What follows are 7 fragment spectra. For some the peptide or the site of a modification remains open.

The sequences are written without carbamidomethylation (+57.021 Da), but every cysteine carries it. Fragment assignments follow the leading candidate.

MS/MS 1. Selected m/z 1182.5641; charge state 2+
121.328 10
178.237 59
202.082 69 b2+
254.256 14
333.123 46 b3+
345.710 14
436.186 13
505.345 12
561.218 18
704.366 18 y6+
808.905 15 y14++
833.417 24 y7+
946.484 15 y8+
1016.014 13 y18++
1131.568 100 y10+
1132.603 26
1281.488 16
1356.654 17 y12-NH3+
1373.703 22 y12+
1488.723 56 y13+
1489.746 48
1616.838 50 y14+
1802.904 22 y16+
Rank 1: SNMVEGEKDEIANIESQTVNR at M+1 (0.99)
Explained intensity: 67% | Bonds covered: 10 of 20 | Protein match: Exosome complex component RRP4 (LOC113492526, A0A7E5VBY2) | Taxon: Trichoplusia ni

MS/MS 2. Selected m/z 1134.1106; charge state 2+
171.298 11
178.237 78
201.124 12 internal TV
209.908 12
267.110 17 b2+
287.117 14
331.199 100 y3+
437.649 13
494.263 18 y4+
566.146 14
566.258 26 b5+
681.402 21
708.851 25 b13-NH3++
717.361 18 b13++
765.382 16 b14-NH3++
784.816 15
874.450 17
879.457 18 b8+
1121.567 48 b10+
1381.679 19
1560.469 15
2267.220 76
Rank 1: HEGLETVLNQPNTLLLYPSK at M+1 (0.90)
Explained intensity: 49% | Bonds covered: 7 of 19 | Protein match: tRNA-uridine aminocarboxypropyltransferase (LOC113503481, A0A7E5WKG6) | Taxon: Trichoplusia ni

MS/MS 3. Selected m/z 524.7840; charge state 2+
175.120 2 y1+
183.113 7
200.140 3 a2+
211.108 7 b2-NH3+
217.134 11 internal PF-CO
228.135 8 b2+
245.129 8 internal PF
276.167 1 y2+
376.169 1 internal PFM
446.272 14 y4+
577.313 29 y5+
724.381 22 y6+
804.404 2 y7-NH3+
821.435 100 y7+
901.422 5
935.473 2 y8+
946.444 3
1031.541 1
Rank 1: LNPFMGLTR (0.99)
Mass error: -0.1 ppm | Explained intensity: 93% | Bonds covered: 7 of 8 | Protein match: Fumarylacetoacetase (LOC113499314, A0A7E5W5P6) | Taxon: Trichoplusia ni

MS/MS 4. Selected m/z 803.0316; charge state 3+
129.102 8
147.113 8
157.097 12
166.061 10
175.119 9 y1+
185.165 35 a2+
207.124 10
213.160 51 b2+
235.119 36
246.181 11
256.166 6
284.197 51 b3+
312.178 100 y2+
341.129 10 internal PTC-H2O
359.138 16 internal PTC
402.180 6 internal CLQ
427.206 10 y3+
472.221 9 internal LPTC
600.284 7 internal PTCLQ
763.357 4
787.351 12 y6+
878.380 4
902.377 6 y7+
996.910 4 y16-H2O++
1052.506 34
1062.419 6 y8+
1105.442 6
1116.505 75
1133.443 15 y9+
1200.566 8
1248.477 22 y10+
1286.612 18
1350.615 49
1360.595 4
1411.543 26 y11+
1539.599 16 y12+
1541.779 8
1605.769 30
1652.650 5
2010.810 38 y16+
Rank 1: IVALPTCLQYDACDSCLN(+0.98)HR (0.99)
Mass error: -1.5 ppm | Explained intensity: 57% | Bonds covered: 13 of 19 | Protein match: Plexin domain-containing protein 2 (LOC113503654, A0A7E5WMB2) | Taxon: Trichoplusia ni

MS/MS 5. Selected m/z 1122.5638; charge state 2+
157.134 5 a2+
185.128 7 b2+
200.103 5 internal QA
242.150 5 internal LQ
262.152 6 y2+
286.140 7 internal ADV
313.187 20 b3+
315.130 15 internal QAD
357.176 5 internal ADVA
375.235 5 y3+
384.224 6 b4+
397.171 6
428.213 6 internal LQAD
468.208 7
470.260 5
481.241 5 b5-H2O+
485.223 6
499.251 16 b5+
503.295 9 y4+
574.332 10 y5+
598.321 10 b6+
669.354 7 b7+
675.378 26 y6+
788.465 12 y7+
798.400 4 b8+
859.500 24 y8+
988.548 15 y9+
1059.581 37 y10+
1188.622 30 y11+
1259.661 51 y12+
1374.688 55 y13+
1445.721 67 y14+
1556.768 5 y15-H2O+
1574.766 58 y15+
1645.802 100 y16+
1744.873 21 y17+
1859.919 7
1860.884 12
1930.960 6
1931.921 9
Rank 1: ALQADVAEADAEAEAITAQLSR at M+1 (0.99)
Explained intensity: 92% | Bonds covered: 19 of 21 | Protein match: Epidermal growth factor receptor substrate 15-like 1 (LOC113501223, A0A7E5WBN4) | Taxon: Trichoplusia ni

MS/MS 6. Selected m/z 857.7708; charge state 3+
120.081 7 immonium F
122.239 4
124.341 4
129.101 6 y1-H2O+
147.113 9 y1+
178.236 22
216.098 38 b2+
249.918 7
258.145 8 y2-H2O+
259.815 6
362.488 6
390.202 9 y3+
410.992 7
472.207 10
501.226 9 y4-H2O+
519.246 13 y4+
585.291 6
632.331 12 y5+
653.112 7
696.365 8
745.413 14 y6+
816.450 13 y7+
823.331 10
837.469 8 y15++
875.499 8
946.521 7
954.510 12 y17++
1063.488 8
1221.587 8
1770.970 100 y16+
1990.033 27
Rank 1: TNFEATHPPILIDNGLAILENEK with a sodium ion in place of a proton (+21.982 Da) (unlocalised) (0.40)

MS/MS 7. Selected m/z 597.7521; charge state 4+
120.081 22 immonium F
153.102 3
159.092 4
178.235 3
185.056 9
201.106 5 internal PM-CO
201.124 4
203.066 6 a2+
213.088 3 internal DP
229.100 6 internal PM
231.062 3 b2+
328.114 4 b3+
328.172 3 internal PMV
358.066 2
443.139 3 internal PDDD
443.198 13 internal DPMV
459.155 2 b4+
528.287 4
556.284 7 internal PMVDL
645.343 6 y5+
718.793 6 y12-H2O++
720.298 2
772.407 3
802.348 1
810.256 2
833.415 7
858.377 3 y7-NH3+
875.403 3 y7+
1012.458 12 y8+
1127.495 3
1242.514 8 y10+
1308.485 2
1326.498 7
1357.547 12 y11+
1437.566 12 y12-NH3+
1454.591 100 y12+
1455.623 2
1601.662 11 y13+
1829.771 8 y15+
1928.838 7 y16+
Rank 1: DDPMVDLFPDDDHDDNRNNK at M+1 (0.99)
Explained intensity: 82% | Bonds covered: 11 of 19

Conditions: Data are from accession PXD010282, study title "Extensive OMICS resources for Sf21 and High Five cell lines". Organisms in this study: Spodoptera frugiperda and Trichoplusia ni. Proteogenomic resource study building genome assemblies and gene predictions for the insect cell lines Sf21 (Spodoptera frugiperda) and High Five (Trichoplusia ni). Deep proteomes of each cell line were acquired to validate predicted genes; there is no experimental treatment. Peptides were generated by digestion with trypsin. Processing: isotope clusters collapsed and converted to charge 1; other peaks left as measured.